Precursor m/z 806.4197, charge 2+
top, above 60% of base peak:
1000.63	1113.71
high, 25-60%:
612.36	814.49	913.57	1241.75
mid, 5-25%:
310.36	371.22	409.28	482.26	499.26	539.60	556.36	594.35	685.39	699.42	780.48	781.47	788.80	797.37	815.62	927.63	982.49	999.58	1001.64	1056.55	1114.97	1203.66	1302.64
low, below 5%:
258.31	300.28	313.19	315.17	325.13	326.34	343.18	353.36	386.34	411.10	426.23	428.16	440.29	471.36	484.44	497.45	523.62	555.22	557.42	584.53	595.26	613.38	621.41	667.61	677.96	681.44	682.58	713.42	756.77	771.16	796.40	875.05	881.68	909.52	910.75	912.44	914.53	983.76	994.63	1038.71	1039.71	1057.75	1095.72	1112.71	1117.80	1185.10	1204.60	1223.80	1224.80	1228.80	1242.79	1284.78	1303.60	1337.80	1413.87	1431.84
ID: ADALQLSVEEFVER[Label:13C(6)] - 0.99
PTMs: a heavy SILAC label on R14
Precursor error: +0.1 ppm
Matched intensity: 79%
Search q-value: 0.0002
Residues the ladder does not order: A1-D2
Matched peaks: 310.36 -> y2 | 409.28 -> y3 | 556.36 -> y4 | 685.39 -> y5 | 814.49 -> y6 | 913.57 -> y7 | 1000.63 -> y8 | 1113.71 -> y9 | 1241.75 -> y10 | 621.41 -> y10++ | 677.96 -> y11++ | 713.42 -> y12++ | 258.31 -> b3 | 371.22 -> b4 | 499.26 -> b5 | 612.36 -> b6 | 699.42 -> b7 | 927.63 -> b9 | 1056.55 -> b10 | 1203.66 -> b11 | 1302.64 -> b12 | 1431.84 -> b13 | 796.40 -> y6-H2O | 982.49 -> y8-H2O | 1095.72 -> y9-H2O | 1337.80 -> y11-NH3 | 482.26 -> b5-NH3 | 594.35 -> b6-H2O | 681.44 -> b7-H2O | 780.48 -> b8-H2O | 909.52 -> b9-H2O | 1284.78 -> b12-H2O | 343.18 -> a4 | 471.36 -> a5 | 613.38 -> b6 13C | 815.62 -> y6 13C | 914.53 -> y7 13C | 1001.64 -> y8 13C | 1057.75 -> b10 13C | 1204.60 -> b11 13C | 1242.79 -> y10 13C | 1303.60 -> b12 13C

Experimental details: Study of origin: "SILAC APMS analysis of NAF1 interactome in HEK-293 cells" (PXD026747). Sampled organism(s): Homo sapiens. Conditions of this sample: strain: Flp-In T-REx 293; material: cells; time: 3 h induction. The enzyme used for digestion was trypsin. Acquired on LTQ Orbitrap Elite. Fragment m/z values are accurate only to about 0.5.